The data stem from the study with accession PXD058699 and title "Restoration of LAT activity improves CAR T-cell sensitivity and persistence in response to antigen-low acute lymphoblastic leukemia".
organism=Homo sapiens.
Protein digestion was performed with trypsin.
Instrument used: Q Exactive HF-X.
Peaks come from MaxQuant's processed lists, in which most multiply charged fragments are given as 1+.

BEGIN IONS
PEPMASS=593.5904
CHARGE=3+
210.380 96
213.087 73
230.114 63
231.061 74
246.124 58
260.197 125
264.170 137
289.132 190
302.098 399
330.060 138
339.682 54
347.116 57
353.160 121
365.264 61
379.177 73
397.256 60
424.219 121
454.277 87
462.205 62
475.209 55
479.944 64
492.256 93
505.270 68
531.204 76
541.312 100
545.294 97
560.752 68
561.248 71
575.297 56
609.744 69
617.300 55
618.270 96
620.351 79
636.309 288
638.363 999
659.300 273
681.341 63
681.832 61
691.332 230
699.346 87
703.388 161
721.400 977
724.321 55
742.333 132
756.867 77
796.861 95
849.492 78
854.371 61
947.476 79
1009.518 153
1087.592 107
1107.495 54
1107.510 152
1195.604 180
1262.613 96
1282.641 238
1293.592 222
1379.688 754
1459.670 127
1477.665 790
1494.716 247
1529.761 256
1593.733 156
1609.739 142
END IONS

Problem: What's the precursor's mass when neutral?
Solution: Evaluating 3 × (m/z − 1.00728) gives 1777.749 Da.

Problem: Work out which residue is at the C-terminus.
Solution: Lysine, written K.

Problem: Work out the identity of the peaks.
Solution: 638.363 = y(6), 721.400 = y(7)-H3PO4, 1477.665 = y(12), 1379.688 = y(12)-H3PO4, 302.098 = b(3), 659.300 = int. PSWC(cam)K, 1494.716 = y(13)-H3PO4, 1282.641 = y(11)-H3PO4, 1293.592 = y(10), 289.132 = int. C(cam)K, 1195.604 = y(10)-H3PO4, 1009.518 = y(9)-H3PO4, 1609.739 = y(14)-H3PO4, 1459.670 = y(12)-H2O, 260.197 = y(2), 541.312 = y(5), 796.861 = y(13)^2, 492.256 = int. PSGHI, 454.277 = y(4), 620.351 = y(6)-H2O, 947.476 = y(8), 849.492 = y(8)-H3PO4, 531.204 = int. PSWC(cam), 231.061 = int. DD, 213.087 = int. DP, 505.270 = y(9)-H3PO4^2, 854.371 = y(14)^2, 397.256 = y(3), 347.116 = int. WC(cam), 475.209 = int. WC(cam)K, 1107.495 = y(9)

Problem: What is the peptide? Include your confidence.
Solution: ADDPSWC(cam)KT(ph)PSGHIK [0.99]

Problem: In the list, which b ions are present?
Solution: b3.

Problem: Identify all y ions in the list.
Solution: y2, y3, y4, y5, y6, y8, y9, y10, y12, y13 and y14.

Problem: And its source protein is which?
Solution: Transcription factor SOX-4 (SOX4, Q06945), residues 46 to 60.

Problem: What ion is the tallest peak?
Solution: m/z 638.363 = y(6); the last 6 residues (PSGHIK), charge 1+.